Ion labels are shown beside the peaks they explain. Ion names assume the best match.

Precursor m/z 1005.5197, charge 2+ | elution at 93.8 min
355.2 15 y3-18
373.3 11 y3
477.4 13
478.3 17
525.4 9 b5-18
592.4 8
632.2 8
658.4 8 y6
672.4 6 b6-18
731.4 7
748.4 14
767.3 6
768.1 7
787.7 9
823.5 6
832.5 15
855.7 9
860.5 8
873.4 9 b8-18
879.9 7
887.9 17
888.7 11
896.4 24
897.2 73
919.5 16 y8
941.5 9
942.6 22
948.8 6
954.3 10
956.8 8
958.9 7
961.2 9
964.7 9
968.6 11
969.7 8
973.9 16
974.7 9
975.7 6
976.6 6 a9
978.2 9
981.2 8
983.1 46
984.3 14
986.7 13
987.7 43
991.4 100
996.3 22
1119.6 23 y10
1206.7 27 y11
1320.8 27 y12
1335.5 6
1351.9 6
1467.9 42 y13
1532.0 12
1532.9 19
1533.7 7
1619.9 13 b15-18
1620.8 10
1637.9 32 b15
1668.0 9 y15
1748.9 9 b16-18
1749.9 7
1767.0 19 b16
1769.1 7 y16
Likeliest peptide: IQTSIFNSISNM[+15.9949]TAIEPK (0.90)
Modifications: oxidation on M12
Molecular formula: C87H144N22O30S
Matched intensity: 29%
Bonds covered: 10 of 17
From protein: Uncharacterized protein (NWMN_1430, A0A0H3KGP0)
Location: 90-107

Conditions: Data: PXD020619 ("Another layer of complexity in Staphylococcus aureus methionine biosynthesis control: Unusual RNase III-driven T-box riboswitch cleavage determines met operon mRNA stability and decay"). Organism(s): Staphylococcus aureus subsp. aureus str. Newman. Experimental condition: strain: Newman; material: cells; medium: chemically defined medium without methionine; treatment: methionine addition after methionine deprivation; dose: 10 mM methionine; time: 60 min after methionine addition; method: Orbitrap Elite, label-free. Digestion: trypsin. For these spectra the fragmentation method was CID. The fragment scans are low resolution (about ±0.5 m/z).